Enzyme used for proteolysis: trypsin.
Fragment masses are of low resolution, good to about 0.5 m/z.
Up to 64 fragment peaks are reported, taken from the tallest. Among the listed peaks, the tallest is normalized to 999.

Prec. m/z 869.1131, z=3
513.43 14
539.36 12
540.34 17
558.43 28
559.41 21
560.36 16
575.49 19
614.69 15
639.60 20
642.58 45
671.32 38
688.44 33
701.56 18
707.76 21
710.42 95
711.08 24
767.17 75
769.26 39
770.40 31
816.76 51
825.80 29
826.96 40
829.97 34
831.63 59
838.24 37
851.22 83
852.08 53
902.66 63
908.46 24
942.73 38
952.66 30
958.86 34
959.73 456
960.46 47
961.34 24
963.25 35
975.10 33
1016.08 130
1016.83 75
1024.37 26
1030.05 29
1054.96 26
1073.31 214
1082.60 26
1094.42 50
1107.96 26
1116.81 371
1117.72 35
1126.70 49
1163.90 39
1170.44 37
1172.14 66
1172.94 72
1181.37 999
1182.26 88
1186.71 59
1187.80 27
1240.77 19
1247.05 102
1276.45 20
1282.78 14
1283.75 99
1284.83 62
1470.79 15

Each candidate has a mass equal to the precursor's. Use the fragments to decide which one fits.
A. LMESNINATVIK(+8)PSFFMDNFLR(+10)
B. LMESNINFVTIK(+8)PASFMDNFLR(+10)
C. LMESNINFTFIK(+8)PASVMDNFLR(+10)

The answer is A, LMESNINATVIK(+8)PSFFMDNFLR(+10). Totals of matched b and y ions: 19 for A, 13 for B and 12 for C.

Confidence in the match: near certain
Annotated peaks: 952.66 [y7] | 1283.75 [y10] | 767.17 [y12++] | 816.76 [y13++] | 902.66 [y15++] | 959.73 [y16++] | 1016.08 [y17++] | 1073.31 [y18++] | 1116.81 [y19++] | 1181.37 [y20++] | 1247.05 [y21++] | 688.44 [b6] | 1082.60 [y8-NH3] | 710.42 [y11++ or b13++] | 1284.83 [y10 isotope]